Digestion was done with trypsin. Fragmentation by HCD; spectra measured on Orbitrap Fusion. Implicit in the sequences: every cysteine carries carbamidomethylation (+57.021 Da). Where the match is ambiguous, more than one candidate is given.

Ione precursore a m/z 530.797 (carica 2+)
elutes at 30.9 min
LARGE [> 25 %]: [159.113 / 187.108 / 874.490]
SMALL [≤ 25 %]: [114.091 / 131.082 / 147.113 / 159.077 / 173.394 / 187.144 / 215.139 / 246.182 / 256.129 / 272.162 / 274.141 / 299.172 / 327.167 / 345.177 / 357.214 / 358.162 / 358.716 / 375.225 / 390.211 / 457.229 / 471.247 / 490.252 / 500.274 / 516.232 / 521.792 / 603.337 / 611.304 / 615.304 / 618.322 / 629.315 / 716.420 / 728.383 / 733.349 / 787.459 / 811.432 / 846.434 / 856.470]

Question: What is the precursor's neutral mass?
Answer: 1059.579 Da, calculated as (m/z − 1.00728) × 2.

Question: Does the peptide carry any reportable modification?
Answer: Yes, report deamidation on Q8.

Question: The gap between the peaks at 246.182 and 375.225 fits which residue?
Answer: Spacing 129.043 -> glutamine (Q) with deamidation, residue mass 129.043.

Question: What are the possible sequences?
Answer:
1. SVSAIIDQ(deam)VK: high, 99%

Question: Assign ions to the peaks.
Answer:
| m/z | ion |
|---|---|
| 131.082 | internal SA-CO |
| 147.113 | y(1) |
| 159.077 | internal SA |
| 159.113 | a(2) |
| 187.108 | b(2) |
| 246.182 | y(2) |
| 256.129 | b(3)-H2O |
| 272.162 | internal SAI |
| 274.141 | b(3) |
| 327.167 | b(4)-H2O |
| 345.177 | b(4) |
| 357.214 | y(3)-H2O |
| 358.162 | internal IDQ(deam) |
| 358.716 | y(6)++ |
| 375.225 | y(3) |
| 457.229 | internal IDQ(deam)V |
| 471.247 | internal IIDQ(deam) |
| 490.252 | y(4) |
| 521.792 | p-H2O++ |
| 603.337 | y(5) |
| 716.420 | y(6) |
| 787.459 | y(7) |
| 874.490 | y(8) |

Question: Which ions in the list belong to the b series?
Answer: b2, b3 and b4.

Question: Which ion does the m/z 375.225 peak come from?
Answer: The peak at m/z 375.225 belongs to y(3), i.e. the last 3 residues (QVK), charge 1+.